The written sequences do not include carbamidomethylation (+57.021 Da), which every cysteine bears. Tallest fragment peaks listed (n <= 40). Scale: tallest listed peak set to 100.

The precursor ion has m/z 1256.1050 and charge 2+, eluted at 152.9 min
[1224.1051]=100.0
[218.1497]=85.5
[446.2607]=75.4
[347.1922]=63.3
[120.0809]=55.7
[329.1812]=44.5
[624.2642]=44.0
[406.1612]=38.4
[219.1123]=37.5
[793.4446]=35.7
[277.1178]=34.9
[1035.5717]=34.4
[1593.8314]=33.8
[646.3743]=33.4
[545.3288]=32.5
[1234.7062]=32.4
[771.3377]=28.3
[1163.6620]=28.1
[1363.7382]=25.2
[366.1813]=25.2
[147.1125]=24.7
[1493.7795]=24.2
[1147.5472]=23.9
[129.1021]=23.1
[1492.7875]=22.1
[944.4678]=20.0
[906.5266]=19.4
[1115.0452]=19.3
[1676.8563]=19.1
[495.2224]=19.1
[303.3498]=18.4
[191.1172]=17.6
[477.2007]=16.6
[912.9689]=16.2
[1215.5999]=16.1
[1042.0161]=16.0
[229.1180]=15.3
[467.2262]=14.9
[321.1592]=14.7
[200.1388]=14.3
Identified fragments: no ion series assigned
Leading candidate: no reliable match
Observed mass: 2510.195 Da

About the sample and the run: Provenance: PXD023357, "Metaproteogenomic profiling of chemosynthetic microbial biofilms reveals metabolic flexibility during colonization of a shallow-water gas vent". The peptides come from proteins digested with trypsin.